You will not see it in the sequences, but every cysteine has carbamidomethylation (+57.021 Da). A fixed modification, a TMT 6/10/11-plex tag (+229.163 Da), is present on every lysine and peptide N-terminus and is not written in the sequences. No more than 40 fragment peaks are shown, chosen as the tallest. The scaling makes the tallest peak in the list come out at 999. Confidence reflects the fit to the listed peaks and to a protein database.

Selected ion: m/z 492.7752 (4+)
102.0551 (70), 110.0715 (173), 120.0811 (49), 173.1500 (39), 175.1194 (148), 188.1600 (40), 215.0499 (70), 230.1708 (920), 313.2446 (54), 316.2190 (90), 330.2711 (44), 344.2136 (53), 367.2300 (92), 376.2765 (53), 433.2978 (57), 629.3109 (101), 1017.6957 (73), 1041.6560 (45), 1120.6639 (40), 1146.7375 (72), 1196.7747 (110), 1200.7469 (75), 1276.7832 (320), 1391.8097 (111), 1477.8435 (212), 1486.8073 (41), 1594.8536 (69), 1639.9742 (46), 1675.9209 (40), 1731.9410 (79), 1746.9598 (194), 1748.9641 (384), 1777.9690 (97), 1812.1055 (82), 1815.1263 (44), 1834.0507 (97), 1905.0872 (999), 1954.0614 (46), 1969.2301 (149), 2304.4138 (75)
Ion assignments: 175.1194 [y1 +R]; 1017.6957 [y4 +KQK]; 1146.7375 [y5 +E]; 1477.8435 [y8 +SDE]; 344.2136 [b1 +N]; 629.3109 [b4-64]; 316.2190 [a1]; 102.0551 [E immonium]; 230.1708 [whole tag]
Proposed sequence: NM(+15.99)SDEEKQKR [fairly confident, 90%]
Modified residues: oxidation on M2
Intensity explained: 31%
Bonds covered: 5 of 9
Taxon: Homo sapiens
Precursor neutral mass: 1967.072 Da

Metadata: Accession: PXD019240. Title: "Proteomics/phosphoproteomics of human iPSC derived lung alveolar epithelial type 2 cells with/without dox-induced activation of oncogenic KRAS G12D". This one is from Homo sapiens. Sample details: strain: iPSC line with NKX2-1 GFP and SFTPC tdTomato reporters; material: iPSC-derived alveolar epithelial type 2 cells; genotype: doxycycline-inducible KRAS G12D in AAVS1; extract: whole proteome; tmt mix: doxycycline vs vehicle. Digested with trypsin. Mass spectrometer: Q Exactive HF-X. Processing: isotope clusters collapsed and converted to charge 1; other peaks left as measured.